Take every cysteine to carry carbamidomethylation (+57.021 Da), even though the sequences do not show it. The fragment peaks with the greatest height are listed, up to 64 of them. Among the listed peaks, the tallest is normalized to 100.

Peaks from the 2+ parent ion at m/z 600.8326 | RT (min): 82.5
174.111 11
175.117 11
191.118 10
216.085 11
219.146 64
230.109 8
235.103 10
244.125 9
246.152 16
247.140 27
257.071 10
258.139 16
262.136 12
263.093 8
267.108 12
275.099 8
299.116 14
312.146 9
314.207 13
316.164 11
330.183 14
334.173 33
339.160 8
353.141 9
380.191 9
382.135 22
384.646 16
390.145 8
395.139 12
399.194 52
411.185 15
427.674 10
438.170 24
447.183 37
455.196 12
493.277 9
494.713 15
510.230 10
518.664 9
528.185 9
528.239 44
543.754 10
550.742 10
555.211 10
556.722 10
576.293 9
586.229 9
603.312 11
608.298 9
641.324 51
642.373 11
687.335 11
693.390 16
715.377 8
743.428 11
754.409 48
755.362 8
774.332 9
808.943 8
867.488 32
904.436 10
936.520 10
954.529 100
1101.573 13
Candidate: VFSLLLEHDK
How sure: 99%
Mods: none
Molecular formula: C56H89N13O16
Calculated mass: 1199.6550 Da
Precursor error: -3.6 ppm
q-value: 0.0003
Measured neutral mass: 1199.651 Da
Identified fragments:
| m/z | ion |
|---|---|
| 262.136 | y2 |
| 399.194 | y3 |
| 528.239 | y4 |
| 641.324 | y5 |
| 754.409 | y6 |
| 867.488 | y7 |
| 954.529 | y8 |
| 1101.573 | y9 |
| 247.140 | b2 |
| 334.173 | b3 |
| 244.125 | y2-H2O |
| 510.230 | y4-H2O |
| 936.520 | y8-H2O |
| 316.164 | b3-H2O |
| 219.146 | a2 |
| 267.108 | internal EH |
| 314.207 | internal SLL |
| 380.191 | internal LEH |
| 382.135 | internal EHD |

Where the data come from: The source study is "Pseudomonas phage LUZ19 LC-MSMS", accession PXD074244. Origin (species): Pseudomonas phage LUZ19. Proteolysis was carried out with trypsin. The mass spectrometer was impact II.